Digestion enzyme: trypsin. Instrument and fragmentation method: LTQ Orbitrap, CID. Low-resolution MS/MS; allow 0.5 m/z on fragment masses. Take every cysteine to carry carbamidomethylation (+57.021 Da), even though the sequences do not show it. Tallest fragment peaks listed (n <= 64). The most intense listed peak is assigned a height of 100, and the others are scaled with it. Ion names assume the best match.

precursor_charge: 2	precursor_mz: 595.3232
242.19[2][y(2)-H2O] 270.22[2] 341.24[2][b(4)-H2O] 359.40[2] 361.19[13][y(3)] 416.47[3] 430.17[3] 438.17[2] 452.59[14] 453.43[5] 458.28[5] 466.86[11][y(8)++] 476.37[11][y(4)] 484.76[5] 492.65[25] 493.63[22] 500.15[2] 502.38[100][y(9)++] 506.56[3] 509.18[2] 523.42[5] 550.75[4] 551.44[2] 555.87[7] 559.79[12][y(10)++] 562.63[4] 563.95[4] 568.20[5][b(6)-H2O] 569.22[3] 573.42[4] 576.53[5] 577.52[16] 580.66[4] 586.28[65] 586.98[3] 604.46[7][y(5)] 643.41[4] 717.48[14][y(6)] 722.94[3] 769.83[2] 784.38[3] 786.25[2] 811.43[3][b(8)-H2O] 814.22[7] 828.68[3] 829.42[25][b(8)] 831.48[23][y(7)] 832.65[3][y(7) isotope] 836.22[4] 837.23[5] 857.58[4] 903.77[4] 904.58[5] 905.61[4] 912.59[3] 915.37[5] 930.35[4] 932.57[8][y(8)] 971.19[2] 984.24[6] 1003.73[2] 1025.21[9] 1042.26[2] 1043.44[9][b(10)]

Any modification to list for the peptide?
No modifications to list.

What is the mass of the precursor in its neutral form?
1188.632 Da, i.e. (m/z − 1.00728) × 2.

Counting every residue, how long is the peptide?
It has 11 residues.

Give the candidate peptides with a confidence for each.
ADATNLKDTIK
Match confidence: confident, 99%

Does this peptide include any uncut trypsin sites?
The missed-cleavage count is 1, with no cut after K7.